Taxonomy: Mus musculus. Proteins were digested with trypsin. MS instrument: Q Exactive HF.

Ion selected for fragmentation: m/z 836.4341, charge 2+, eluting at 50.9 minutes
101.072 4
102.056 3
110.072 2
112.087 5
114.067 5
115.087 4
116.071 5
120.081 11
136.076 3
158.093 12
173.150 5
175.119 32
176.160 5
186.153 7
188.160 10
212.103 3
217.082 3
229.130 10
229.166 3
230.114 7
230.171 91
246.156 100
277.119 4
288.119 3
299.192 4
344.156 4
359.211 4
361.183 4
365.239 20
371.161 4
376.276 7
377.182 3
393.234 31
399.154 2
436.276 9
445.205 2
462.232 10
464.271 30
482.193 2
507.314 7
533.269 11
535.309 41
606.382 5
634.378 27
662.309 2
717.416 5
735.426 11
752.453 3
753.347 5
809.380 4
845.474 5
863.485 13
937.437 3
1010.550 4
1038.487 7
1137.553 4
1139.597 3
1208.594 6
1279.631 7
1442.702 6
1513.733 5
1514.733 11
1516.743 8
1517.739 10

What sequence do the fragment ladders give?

With m/z 836.4341 and charge 2+, the precursor has a neutral mass of 1670.854 Da.

y-ion ladder, read starting at the C-terminus, from H2O plus a proton (19.018):
y1 175.119: +156.101 = R
y2 246.156: +71.037 = A
y3 361.183: +115.027 = D
y4 462.232: +101.049 = T
y5 533.269: +71.037 = A
y6 662.309: +129.040 = E
y7 809.380: +147.071 = F
y8 937.437: +128.057 = Q
y9 1038.487: +101.050 = T
y10 1137.553: +99.066 = V
y11 1208.594: +71.041 = A
y12 1279.631: +71.037 = A
Last y ion to MH+: 392.23 = Y with the terminal +229.16

b series | from N-terminus | start H+ (1.007):
b1 393.234: +392.227 = Y with the terminal +229.16
b2 464.271: +71.037 = A
b3 535.309: +71.038 = A
b4 634.378: +99.069 = V
b5 735.426: +101.048 = T
b6 863.485: +128.059 = Q
b7 1010.550: +147.065 = F
b8 1139.597: +129.047 = E

The match is the peptide [+229.1629]-YAAVTQFEATDAR. Its calculated mass is 1670.847 Da.

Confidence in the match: 0.99
Annotation: y1 175.12, y2 246.16, y3 361.18, y4 462.23, y5 533.27, y6 662.31, y7 809.38, y8 937.44, y9 1038.49, y10 1137.55, y11 1208.59, y12 1279.63, b1 393.23, b2 464.27, b3 535.31, b4 634.38, b5 735.43, b6 863.49, b7 1010.55, b8 1139.60, y1-NH3 158.09, y2-NH3 229.13, y3-NH3 344.16, y4-NH3 445.21, b5-H2O 717.42, b6-H2O 845.47, a1 365.24, a2 436.28, a3 507.31, a4 606.38, TQ-H2O internal 212.10, TD internal 217.08, TQ internal 230.11, FE internal 277.12, ATD internal 288.12, TQF internal 377.18, Q immonium 101.07, E immonium 102.06, R-NH3 immonium 112.09, F immonium 120.08, Y immonium 136.08, intact tag 230.17